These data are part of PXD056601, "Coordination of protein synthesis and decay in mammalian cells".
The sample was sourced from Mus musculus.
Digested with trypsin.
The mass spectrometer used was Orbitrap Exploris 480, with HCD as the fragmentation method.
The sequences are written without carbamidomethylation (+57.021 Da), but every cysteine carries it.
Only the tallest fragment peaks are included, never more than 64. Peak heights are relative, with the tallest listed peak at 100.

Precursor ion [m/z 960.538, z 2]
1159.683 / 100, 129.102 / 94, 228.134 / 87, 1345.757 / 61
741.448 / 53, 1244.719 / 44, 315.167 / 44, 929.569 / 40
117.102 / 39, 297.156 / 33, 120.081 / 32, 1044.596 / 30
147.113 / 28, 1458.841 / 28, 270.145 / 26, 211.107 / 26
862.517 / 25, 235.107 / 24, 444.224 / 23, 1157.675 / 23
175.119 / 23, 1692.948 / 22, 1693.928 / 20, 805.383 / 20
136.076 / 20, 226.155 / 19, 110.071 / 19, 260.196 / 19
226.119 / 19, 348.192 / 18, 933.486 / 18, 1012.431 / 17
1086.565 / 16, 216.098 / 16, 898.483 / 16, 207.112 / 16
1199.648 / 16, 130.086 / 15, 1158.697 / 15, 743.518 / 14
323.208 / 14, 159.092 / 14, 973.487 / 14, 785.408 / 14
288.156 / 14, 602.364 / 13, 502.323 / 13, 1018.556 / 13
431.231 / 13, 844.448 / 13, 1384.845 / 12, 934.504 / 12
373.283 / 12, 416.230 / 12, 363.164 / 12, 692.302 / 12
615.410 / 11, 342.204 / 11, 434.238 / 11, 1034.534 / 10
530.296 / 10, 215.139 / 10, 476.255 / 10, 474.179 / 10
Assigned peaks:
  147.113 y1
  260.196 y2
  373.283 y3
  502.323 y4
  615.410 y5
  929.569 y8
  1044.596 y9
  1157.675 y10
  1244.719 y11
  1345.757 y12
  1458.841 y13
  1692.948 y15
  228.134 b2
  315.167 b3
  129.102 y1-H2O
  130.086 y1-NH3
  211.107 b2-NH3
  297.156 b3-H2O
  444.224 b4-H2O
  973.487 b9-H2O
  207.112 internal SF-CO
  215.139 internal LT
  216.098 internal QS
  235.107 internal SF
  348.192 internal SFL
  363.164 internal QSF
  120.081 immonium F
Candidate sequences:
1. VQSFLTSLDGEKLELLK (near certain)
Formula: C87H146N20O28 | Theoretical neutral mass: 1919.0615 Da | Explained intensity: 53% | Backbone bonds with an ion: 13 of 16 | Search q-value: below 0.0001 | Organism: Mus musculus | Observed mass: 1919.061 Da
Looks chimeric with: SSILLDVKPWDDETDMTKLEECVR (3+, m/z 960.46): y1 175.119, b3 288.156, y5 692.302, y6 805.383, y7 933.486, y8 1034.534